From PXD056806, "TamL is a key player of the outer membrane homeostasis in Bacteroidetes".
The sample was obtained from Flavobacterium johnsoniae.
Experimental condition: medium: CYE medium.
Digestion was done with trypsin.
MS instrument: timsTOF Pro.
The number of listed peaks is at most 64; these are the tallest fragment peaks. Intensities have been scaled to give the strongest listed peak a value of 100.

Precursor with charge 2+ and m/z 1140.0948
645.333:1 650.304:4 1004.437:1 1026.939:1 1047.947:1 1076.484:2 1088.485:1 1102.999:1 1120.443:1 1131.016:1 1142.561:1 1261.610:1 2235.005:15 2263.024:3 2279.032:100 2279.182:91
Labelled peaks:
  650.30 y6
  2279.18 p
Best hit: SQFLEEEKIVDLVVGPDAYK
Confidence: 0.60